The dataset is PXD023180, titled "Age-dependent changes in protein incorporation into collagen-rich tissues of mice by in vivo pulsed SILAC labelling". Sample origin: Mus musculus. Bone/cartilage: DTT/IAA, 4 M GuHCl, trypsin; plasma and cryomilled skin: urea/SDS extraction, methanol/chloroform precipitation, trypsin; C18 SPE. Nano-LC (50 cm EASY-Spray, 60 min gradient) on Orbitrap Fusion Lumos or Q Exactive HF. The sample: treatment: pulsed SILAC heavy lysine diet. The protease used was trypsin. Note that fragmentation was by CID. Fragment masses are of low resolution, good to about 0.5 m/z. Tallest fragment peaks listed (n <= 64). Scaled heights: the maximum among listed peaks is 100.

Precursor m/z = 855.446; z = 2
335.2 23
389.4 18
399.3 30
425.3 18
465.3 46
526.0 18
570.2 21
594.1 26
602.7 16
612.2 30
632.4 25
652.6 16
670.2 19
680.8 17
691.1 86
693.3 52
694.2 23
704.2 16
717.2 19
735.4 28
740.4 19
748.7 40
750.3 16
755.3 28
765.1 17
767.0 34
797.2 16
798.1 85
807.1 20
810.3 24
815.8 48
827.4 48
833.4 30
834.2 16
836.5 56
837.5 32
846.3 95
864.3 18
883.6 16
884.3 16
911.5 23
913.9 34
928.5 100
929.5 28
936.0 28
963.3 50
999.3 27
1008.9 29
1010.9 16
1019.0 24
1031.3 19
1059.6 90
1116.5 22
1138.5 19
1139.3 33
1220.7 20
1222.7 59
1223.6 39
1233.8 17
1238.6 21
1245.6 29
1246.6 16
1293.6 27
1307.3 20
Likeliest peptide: DVDSAYMTK[+6.0201]VELQAK[+6.0201]
Conf.: near certain
Modifications: a heavy SILAC label on K9 and a heavy SILAC label on K15; Calculated monoisotopic mass: 1708.8744 Da; Intensity explained: 44%; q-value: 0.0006; Organism: Mus musculus; Precursor neutral mass: 1708.877 Da; Order not fixed by the main ion series: V2-D3, L12-K15
Fragment matches: y4 at 465.3 | y6 at 693.3 | y7 at 827.4 | y8 at 928.5 | y9 at 1059.6 | y10 at 1222.7 | y11 at 1293.6 | y12++ at 691.1 | y14++ at 798.1 | b10 at 1116.5 | b11 at 1245.6 | y3-NH3 at 335.2 | y8-NH3 at 911.5 | precursor-H2O++ at 846.3 | y6 isotope at 694.2 | y8 isotope at 929.5 | y10 isotope at 1223.6 | b11 isotope at 1246.6